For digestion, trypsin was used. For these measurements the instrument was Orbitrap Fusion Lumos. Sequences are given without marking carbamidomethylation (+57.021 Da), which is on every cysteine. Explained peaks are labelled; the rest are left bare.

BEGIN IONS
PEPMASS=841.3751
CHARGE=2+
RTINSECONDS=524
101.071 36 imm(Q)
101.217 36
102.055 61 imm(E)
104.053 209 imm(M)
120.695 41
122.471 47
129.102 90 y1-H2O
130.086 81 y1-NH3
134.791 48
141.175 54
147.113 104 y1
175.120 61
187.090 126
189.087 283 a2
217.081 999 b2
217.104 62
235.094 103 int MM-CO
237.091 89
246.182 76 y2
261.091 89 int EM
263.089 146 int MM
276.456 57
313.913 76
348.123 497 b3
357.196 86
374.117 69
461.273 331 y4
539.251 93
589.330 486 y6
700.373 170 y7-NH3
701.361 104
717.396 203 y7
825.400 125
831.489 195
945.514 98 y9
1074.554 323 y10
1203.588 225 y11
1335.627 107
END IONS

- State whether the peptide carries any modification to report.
  No, there is none to report.

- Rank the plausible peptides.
  SEMMEEDLQGASQVK
Match probability: 99%

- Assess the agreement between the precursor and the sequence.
  From the calculated m/z, 841.3740, an error of +1.3 ppm follows.

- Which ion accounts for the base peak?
  m/z: 217.081 | Ion: b2 | Description: the first 2 residues (SE), charge 1+

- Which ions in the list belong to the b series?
  b2 and b3.

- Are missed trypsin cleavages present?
  None.